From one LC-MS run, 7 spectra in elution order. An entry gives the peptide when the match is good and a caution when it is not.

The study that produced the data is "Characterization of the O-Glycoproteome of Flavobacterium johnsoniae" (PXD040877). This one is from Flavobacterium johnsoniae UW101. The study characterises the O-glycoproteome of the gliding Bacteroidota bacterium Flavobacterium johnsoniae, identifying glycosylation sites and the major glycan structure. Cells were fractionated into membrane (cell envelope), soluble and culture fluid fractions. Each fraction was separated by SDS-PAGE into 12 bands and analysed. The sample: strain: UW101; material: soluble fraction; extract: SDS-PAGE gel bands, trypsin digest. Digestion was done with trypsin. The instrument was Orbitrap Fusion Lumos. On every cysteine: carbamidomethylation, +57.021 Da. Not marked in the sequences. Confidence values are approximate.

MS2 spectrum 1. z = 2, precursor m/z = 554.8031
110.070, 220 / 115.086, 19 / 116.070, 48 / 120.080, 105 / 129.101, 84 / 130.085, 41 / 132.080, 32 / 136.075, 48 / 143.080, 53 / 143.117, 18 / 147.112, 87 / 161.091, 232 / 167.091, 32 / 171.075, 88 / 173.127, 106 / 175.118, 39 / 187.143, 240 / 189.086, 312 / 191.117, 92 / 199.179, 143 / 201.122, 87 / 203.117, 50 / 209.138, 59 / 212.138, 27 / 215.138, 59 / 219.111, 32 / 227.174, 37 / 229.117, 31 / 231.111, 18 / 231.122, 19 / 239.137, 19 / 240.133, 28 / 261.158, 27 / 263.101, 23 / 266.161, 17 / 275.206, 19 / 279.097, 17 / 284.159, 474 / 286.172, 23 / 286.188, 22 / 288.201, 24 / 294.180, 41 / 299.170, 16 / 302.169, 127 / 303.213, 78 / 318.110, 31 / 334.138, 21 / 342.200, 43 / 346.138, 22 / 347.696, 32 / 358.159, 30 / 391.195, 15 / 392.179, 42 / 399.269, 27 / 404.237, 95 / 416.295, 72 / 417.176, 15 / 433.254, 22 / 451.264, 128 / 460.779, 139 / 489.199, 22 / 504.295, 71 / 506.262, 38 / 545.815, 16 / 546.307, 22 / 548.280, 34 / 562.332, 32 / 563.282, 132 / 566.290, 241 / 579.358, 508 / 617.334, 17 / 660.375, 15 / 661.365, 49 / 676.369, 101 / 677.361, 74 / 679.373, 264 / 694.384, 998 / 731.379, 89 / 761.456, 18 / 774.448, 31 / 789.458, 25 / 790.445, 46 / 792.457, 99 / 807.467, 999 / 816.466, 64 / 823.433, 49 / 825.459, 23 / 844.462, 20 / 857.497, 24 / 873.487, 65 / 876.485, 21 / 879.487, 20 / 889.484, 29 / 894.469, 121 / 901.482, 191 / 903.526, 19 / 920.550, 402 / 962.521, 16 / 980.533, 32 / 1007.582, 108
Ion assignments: Imm-F at 120.080, y1-H2O at 129.101, y1-NH3 at 130.085, y1 at 147.112, a2 at 187.143, b2 at 215.138, b3 at 286.172, y3-H2O at 391.195, y3-NH3 at 392.179, y4 at 506.262, y5 at 563.282, y6 at 676.369, y7 at 823.433, y8 at 894.469
Peptide call: TIAFIGPM(diox)VK
How sure: about even
Next best: nothing close

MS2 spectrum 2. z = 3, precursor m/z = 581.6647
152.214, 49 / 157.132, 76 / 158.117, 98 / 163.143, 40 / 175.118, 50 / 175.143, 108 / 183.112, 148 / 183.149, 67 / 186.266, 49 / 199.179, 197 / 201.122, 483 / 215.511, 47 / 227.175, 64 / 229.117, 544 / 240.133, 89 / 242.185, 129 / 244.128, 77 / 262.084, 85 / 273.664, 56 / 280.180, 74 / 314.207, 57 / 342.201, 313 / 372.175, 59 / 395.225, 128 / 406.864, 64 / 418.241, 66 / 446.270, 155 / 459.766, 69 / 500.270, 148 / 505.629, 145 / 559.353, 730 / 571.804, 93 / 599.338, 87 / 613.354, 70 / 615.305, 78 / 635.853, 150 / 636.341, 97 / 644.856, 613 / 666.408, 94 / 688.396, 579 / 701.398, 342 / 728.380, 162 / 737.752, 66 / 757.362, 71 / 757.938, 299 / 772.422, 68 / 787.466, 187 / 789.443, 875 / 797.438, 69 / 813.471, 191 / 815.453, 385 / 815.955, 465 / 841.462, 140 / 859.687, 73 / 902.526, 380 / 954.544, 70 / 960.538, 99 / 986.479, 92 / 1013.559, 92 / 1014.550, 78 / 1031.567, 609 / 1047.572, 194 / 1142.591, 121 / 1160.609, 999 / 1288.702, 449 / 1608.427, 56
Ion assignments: y1-H2O at 157.132, y1-NH3 at 158.117, y1 at 175.143, int LI-CO at 199.179, a2 at 201.122, int LI at 227.175, b2 at 229.117, int IK at 242.185, y4 2+ at 280.180, a3 at 314.207, b3 at 342.201, int EEL at 372.175, y6 2+ at 395.225, y3 at 446.270, int IKEE at 500.270, y12 3+ at 505.629, y4 at 559.353, y9-H2O 2+ at 571.804, y10-H2O 2+ at 635.853, y10-NH3 2+ at 636.341, y10 2+ at 644.856, y5 at 688.396, y11 2+ at 701.398, y12 2+ at 757.938, y6-NH3 at 772.422, y6 at 789.443, a7 at 813.471, y13 2+ at 815.453, y13 2+ iso1 at 815.955, b7 at 841.462, y7 at 902.526, b8 at 954.544, y8-H2O at 1013.559, y8-NH3 at 1014.550, y8 at 1031.567, y9-H2O at 1142.591, y9 at 1160.609, y10 at 1288.702
Peptide call: IDLIKEELTEIRDK(me2)
How sure: highly likely
Next best: IDLIKEELTEIR(me2)DK [less likely]
The doubt is over which residue is modified.
Chemical formula: C77H135N19O26
Calculated mass: 1741.9826 Da
Organism: Flavobacterium johnsoniae
Order not shown by the fragments: R12-D13

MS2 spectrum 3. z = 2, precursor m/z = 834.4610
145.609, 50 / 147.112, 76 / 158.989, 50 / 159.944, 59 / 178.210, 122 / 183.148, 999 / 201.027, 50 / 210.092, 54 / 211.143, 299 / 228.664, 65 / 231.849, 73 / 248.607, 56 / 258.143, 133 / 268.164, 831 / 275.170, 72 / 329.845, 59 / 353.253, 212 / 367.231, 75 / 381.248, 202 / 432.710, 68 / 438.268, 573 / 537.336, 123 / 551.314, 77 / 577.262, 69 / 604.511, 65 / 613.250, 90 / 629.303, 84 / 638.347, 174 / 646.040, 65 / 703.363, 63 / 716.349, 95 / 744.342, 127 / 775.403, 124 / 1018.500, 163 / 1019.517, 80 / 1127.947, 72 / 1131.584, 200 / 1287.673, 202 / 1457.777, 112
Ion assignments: y1 at 147.112, a2 at 183.148, b2 at 211.143, y2-NH3 at 258.143, b3 at 268.164, y2 at 275.170, a4 at 353.253, b4 at 381.248, b5 at 438.268, b6 at 537.336, y4 at 551.314, y5 at 638.347, y6 at 775.403, y8 at 1018.500, y9 at 1131.584, y11 at 1287.673, y13 at 1457.777
Peptide call: (+26)-ALGLGVLGWHSYLQK
How sure: highly likely
Next best: nothing close
Calculated mass: 1666.9195 Da
Organism: Flavobacterium johnsoniae
Order not shown by the fragments: A1-L2, G8-W9, Y12-L13

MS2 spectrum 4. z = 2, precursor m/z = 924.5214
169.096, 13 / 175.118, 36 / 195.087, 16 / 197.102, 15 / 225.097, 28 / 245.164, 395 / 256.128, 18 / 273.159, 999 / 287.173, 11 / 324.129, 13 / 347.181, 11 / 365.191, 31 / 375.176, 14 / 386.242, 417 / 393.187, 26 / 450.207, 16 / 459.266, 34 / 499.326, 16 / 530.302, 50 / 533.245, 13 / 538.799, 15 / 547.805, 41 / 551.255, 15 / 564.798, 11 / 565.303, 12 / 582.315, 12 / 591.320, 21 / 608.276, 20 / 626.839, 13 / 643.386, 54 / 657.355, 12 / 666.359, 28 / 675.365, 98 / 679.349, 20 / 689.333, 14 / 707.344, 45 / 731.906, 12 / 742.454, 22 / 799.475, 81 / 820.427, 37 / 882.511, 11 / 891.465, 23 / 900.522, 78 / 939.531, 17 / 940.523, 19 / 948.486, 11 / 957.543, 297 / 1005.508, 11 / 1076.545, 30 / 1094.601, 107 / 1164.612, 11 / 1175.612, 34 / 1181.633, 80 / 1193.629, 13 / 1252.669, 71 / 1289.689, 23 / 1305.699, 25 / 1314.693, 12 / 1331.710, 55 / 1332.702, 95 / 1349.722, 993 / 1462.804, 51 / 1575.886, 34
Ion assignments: int PA at 169.096, y1 at 175.118, int HG at 195.087, int SH-CO at 197.102, int SH at 225.097, a2 at 245.164, int PAS at 256.128, b2 at 273.159, b3 at 386.242, int PASH at 393.187, int PASHG at 450.207, y5 at 459.266, b4 at 499.326, y6 at 530.302, y12-H2O 2+ at 538.799, y12 2+ at 547.805, int PASHGT at 551.255, y13-H2O 2+ at 582.315, y13 2+ at 591.320, y14 2+ at 626.839, y7 at 643.386, y15-H2O 2+ at 666.359, y15 2+ at 675.365, y16 2+ at 731.906, y8 at 742.454, y9 at 799.475, y10-H2O at 882.511, y10 at 900.522, y11-H2O at 939.531, y11-NH3 at 940.523, y11 at 957.543, y12 at 1094.601, y13-NH3 at 1164.612, y13 at 1181.633, y14 at 1252.669, y15-H2O at 1331.710, y15-NH3 at 1332.702, y15 at 1349.722, y16 at 1462.804, y17 at 1575.886
Peptide call: (+26)-VFLIPASHGTGVIAGGAVR
How sure: highly likely
Next best: nothing close
Calculated mass: 1847.0418 Da
Organism: Flavobacterium johnsoniae
Order not shown by the fragments: V1-F2, G15-V18

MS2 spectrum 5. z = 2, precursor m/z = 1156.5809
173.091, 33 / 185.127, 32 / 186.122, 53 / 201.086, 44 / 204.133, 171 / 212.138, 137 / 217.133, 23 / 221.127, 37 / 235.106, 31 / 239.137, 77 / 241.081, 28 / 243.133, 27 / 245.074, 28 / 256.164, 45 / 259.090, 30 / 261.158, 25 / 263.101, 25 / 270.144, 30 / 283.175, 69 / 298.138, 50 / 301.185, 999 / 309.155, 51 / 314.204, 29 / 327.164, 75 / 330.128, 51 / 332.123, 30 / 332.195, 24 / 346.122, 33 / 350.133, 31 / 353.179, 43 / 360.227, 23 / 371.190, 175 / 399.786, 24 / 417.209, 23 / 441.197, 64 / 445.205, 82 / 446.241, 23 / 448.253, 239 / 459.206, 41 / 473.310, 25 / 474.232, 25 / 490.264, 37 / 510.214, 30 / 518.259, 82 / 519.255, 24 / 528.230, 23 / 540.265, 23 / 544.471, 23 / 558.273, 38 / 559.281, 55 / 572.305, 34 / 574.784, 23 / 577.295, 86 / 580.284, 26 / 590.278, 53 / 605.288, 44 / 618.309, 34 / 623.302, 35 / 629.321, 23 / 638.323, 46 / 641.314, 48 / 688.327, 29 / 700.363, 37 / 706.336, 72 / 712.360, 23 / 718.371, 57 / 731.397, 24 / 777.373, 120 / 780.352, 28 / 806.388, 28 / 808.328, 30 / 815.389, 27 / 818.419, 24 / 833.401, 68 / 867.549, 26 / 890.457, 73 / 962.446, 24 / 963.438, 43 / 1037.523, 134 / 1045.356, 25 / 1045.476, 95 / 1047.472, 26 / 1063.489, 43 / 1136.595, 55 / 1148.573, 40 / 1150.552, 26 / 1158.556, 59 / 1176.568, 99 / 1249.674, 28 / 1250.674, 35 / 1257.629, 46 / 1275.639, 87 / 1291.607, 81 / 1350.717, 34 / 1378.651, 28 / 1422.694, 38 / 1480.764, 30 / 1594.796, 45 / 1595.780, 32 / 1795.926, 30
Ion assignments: int AE-CO at 173.091, int LA at 185.127, y2-H2O at 186.122, int AE at 201.086, y2 at 204.133, int FS at 235.106, b2-NH3 at 239.137, int EE-H2O at 241.081, int DE at 245.074, b2 at 256.164, int EE at 259.090, int FL at 261.158, int DF at 263.101, y3-H2O at 283.175, y3 at 301.185, int TLV at 314.204, int AEE at 330.128, int DFS-H2O at 332.123, int FLA at 332.195, int DET at 346.122, int DFS at 350.133, b3-H2O at 353.179, int LVF at 360.227, b3 at 371.190, y4 at 448.253, int LDET at 459.206, int LVFL at 473.310, a4 at 490.264, b4 at 518.259, y5-H2O at 559.281, y5 at 577.295, b5 at 605.288, b11-H2O 2+ at 629.321, b11 2+ at 638.323, y6-H2O at 688.327, b6-H2O at 700.363, y6 at 706.336, b6 at 718.371, y7 at 777.373, b7-H2O at 815.389, b7 at 833.401, y8 at 890.457, b8 at 962.446, y9 at 1037.523, b9-H2O at 1045.476, b9 at 1063.489, y10 at 1136.595, a10 at 1148.573, b10-H2O at 1158.556, b10 at 1176.568, y11 at 1249.674, y11 iso1 at 1250.674, b11-H2O at 1257.629, b11 at 1275.639, y12 at 1350.717, b12 at 1422.694, y14 at 1594.796
Peptide call: (+26)-TKDFSLDETLVFLAEEFPGK
How sure: highly likely
Next best: nothing close
Calculated mass: 2311.1624 Da
Organism: Flavobacterium johnsoniae
Order not shown by the fragments: T1-K2, G19-K20

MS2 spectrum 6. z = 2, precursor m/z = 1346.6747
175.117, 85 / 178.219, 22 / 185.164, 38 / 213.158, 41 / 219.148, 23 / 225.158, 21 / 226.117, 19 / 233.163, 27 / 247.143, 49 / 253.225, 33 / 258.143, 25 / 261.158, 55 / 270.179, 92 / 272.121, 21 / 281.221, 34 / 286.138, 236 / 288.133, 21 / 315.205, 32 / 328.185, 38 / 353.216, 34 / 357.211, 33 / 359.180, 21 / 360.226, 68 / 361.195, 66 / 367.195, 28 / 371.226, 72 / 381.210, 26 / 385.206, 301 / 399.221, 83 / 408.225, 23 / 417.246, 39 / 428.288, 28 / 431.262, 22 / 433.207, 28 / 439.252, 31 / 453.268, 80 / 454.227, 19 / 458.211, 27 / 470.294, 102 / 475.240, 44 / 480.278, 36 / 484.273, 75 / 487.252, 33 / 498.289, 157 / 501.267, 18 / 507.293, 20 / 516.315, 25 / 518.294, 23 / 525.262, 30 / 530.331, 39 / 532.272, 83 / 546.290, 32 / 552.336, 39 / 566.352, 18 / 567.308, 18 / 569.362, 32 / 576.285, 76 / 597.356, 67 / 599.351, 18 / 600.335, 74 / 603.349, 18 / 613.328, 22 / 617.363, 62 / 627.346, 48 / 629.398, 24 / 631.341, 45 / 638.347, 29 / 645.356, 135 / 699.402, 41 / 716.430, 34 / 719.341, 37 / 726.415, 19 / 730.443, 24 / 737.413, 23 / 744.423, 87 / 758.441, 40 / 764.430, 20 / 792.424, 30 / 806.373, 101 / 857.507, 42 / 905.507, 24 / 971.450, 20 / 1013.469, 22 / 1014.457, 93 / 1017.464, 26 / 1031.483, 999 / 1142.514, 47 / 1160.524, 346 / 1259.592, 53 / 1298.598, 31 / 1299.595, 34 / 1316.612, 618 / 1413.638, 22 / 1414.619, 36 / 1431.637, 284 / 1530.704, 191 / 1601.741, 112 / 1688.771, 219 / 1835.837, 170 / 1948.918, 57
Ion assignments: y1 at 175.117, a2 at 185.164, b2 at 213.158, int VF-CO at 219.148, int PQ at 226.117, int FL-CO at 233.163, int VF at 247.143, int SAV at 258.143, int FL at 261.158, int GLV at 270.179, int VDG at 272.121, int LDG at 286.138, b3 at 328.185, a4 at 357.211, int LVF at 360.226, y2 at 361.195, b4-H2O at 367.195, b4 at 385.206, int LDGL at 399.221, int FLF at 408.225, int GLVF at 417.246, int VEPQ at 454.227, y3-NH3 at 458.211, a5 at 470.294, y3 at 475.240, b5-H2O at 480.278, b5 at 498.289, int VFLF at 507.293, a6 at 569.362, y4 at 576.285, b6 at 597.356, a7 at 716.430, y5 at 719.341, b7-H2O at 726.415, b7 at 744.423, y6 at 806.373, b8 at 857.507, y8-H2O at 1013.469, y8-NH3 at 1014.457, y8 at 1031.483, y9-H2O at 1142.514, y9 at 1160.524, y10 at 1259.592, y11-H2O at 1298.598, y11-NH3 at 1299.595, y11 at 1316.612, y12-H2O at 1413.638, y12-NH3 at 1414.619, y12 at 1431.637, y13 at 1530.704, y14 at 1601.741, y15 at 1688.771, y16 at 1835.837, y17 at 1948.918
Peptide call: VLDGLVFLFSAVDGVEPQSE(me)TNWR
How sure: highly likely
Next best: nothing close
Chemical formula: C123H186N30O38
Calculated mass: 2691.3544 Da
Organism: Flavobacterium johnsoniae
Order not shown by the fragments: V1-L2, P17-Q18

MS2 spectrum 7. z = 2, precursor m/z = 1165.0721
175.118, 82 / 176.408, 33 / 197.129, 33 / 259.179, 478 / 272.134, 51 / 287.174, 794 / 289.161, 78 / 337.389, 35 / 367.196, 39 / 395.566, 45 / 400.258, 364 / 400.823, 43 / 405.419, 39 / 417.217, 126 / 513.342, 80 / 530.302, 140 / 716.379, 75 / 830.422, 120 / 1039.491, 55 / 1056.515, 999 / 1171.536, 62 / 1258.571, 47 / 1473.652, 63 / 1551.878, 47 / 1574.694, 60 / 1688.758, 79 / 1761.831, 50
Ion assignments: y1 at 175.118, a2 at 259.179, y2-NH3 at 272.134, b2 at 287.174, y2 at 289.161, b3 at 400.258, y3 at 417.217, b4 at 513.342, y4 at 530.302, y5 at 716.379, y6 at 830.422, y8-NH3 at 1039.491, y8 at 1056.515, y9 at 1171.536, y10 at 1258.571, y12 at 1473.652, y13 at 1574.694, y14 at 1688.758
Peptide call: (+26)-FLILQNTTNSDPENWLQNR
How sure: highly likely
Next best: nothing close
Calculated mass: 2328.1499 Da
Organism: Flavobacterium johnsoniae
Order not shown by the fragments: F1-L2, T8-N9, P12-E13